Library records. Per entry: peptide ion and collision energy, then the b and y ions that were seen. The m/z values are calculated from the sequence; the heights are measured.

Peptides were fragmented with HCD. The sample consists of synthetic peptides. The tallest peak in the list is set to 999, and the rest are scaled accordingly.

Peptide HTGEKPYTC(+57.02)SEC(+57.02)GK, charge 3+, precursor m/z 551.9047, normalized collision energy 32
147.113 244 y1
204.134 290 y2
239.114 685 b2
364.165 490 y3
407.198 229 b7(2+)
551.221 356 y9(2+)
553.273 373 b5
615.268 245 y10(2+)
708.300 381 y12(2+)
740.270 379 y6
758.824 999 y13(2+)
841.318 610 y7
1101.434 713 y9

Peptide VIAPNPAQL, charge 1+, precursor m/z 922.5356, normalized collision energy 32
213.160 88 b2
260.160 172 y2
284.197 60 b3
331.198 56 y3
381.250 31 b4
428.250 999 y4
495.293 53 b5
542.293 70 y5
592.345 21 b6
639.346 579 y6
663.382 54 b7
710.383 209 y7
791.441 46 b8

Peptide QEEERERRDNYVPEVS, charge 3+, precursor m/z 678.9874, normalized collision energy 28
106.050 146 y1
205.118 221 y2
258.108 10 b2
334.161 9 y3
431.214 462 y4
516.194 12 b4
530.282 36 y5
557.273 46 b8(2+)
614.787 241 b9(2+)
617.812 68 y10(2+)
671.808 28 b10(2+)
753.340 96 b11(2+)
760.384 63 y12(2+)
801.337 30 b6
802.874 592 b12(2+)
807.388 13 y7
824.906 34 y13(2+)
851.401 17 b13(2+)
889.427 16 y14(2+)
915.922 999 b14(2+)
957.438 68 b7
965.456 143 b15(2+)

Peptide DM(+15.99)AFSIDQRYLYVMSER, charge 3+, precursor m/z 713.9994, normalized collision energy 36
175.119 268 y1
263.070 600 b2
334.107 227 b3
391.194 25 y3
522.234 80 y4
608.811 59 y9(2+)
621.302 110 y5
672.840 999 y10(2+)
730.354 117 y11(2+)
784.366 220 y6
786.896 107 y12(2+)
830.412 426 y13(2+)
897.450 95 y7
903.946 440 y14(2+)
939.464 614 y15(2+)
1060.513 137 y8